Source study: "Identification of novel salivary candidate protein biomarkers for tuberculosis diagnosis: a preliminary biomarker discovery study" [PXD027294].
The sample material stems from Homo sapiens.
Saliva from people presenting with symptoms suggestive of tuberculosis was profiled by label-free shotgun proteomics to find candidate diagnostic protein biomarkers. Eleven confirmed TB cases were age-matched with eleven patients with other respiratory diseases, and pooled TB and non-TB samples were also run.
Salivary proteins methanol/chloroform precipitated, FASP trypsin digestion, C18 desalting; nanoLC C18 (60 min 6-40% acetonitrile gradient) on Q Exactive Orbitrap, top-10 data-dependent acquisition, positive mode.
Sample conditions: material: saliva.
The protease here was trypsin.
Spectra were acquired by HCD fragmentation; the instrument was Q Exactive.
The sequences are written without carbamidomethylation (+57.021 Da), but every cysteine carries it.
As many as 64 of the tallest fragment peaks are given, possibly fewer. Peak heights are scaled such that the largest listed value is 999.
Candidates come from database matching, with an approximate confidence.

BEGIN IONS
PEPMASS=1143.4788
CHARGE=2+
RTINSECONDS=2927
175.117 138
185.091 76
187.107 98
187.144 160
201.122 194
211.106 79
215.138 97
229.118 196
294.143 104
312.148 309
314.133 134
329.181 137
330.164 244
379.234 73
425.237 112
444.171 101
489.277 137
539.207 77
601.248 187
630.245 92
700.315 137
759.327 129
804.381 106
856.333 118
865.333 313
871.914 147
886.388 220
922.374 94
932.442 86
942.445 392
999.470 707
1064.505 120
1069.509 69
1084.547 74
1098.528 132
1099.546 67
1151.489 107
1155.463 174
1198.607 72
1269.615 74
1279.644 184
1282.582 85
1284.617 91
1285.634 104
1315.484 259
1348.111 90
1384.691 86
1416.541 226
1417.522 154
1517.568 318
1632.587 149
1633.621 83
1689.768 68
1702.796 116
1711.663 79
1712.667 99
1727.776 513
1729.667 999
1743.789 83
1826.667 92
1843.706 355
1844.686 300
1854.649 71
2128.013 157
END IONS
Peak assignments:
175.117	y1
601.248	y4
700.315	y5
886.388	y6
1155.463	y9
1315.484	y10
1416.541	y11
1517.568	y12
1632.587	y13
1729.667	y14
865.333	y14++
1843.706	y15
229.118	b2
330.164	b3
1711.663	y14-H2O
1712.667	y14-NH3
856.333	y14-H2O++
1826.667	y15-NH3
211.106	b2-H2O
312.148	b3-H2O
425.237	b4-H2O
201.122	a2
187.144	int(TI-CO)
215.138	int(TI)
314.133	int(PDT)
329.181	int(TIN)
Match: EVTINPDTTCGN(-nh3)DWVCEHR
Probability correct: 0.70
Other possibilities: something else, 0.30
Measured neutral mass: 2284.943 Da